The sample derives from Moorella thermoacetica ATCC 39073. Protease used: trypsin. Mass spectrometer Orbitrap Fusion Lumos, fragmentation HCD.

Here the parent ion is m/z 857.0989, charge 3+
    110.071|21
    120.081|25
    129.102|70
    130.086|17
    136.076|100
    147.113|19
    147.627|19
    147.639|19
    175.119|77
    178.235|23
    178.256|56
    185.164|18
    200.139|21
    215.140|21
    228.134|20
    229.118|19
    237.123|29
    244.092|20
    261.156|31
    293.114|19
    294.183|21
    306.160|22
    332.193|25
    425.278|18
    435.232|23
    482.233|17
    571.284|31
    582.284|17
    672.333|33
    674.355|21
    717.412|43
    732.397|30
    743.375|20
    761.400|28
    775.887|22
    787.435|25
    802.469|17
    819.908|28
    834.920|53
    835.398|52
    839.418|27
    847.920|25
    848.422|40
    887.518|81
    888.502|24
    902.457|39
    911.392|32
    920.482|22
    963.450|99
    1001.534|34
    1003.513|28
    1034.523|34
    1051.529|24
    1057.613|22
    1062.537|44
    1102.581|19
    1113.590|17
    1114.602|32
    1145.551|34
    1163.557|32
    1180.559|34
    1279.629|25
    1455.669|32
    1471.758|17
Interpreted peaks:
y(1) +K: 147.113
y(2) +N: 261.156
y(3) +A: 332.193
y(6) +DQV: 674.355
y(7) +L: 787.435
y(8) +D: 902.457
y(9) +V: 1001.534
y(10) +L: 1114.602
b(5): 571.284
b(6) +T: 672.333
b(7) +Y: 835.398
b(8) +Q: 963.450
b(8)++: 482.233
b(9) +V: 1062.537
b(10) +T: 1163.557
b(10)++: 582.284
b(12) +YE: 1455.669
y(1)-H2O: 129.102
y(1)-NH3: 130.086
b(10)-H2O: 1145.551
b(13)-H2O++: 775.887
a(9): 1034.523
Imm-Y: 136.076
Ranked matches:
#1 RLEGDTYQVTYELVDLDQVANK	99%
Modifications: none
Chemical formula: C112H177N29O40
Monoisotopic mass: 2568.2708 Da
Precursor mass error: +1.6 ppm
Explained intensity: 43%
Cleavages seen: 14 of 21
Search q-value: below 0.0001
Protein's organism: Moorella thermoacetica